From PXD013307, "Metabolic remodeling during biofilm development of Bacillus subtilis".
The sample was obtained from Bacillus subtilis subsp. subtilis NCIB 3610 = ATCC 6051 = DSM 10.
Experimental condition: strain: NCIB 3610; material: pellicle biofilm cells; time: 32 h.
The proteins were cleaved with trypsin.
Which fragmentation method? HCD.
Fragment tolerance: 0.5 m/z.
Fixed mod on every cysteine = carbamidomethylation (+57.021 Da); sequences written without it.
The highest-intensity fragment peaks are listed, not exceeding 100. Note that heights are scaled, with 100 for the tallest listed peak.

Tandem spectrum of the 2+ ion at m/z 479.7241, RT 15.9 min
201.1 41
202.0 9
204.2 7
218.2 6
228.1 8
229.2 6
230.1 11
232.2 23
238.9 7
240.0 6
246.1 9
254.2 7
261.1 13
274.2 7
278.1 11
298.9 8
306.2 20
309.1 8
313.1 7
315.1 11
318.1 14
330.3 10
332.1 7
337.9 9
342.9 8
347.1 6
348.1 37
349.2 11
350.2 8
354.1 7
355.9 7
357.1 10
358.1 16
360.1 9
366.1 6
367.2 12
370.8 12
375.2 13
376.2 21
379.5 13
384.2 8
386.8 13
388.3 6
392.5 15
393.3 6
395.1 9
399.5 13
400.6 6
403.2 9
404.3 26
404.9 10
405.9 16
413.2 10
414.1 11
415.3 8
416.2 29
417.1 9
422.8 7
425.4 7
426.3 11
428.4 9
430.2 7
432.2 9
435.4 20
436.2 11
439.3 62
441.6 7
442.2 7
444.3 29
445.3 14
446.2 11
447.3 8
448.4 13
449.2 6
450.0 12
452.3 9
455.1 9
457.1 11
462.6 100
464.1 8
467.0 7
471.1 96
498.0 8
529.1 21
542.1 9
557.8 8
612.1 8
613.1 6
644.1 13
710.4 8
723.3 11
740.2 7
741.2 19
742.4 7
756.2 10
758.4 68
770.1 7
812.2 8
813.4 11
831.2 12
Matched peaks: {"261.1": "y_2 +NK", "529.1": "y_4 +HM", "644.1": "y_5 +D", "758.4": "y_6 +N", "201.1": "b_2 +SI", "315.1": "b_3 +N", "430.2": "b_4 +D", "740.2": "y_6-H2O", "471.1": "prec-H2O^2+"}
Sequence: SINDHMNK
Posterior probability: 99%
Modifications: none; Elemental formula: C38H63N13O14S; Monoisotopic mass: 957.4338 Da; Mass error: -0.2 ppm; Share of listed intensity explained: 20%; Bonds covered: 4 of 7; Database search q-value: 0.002; Measured neutral mass: 957.434 Da; Order not fixed by the main ion series: S1-I2, H5-M6, N7-K8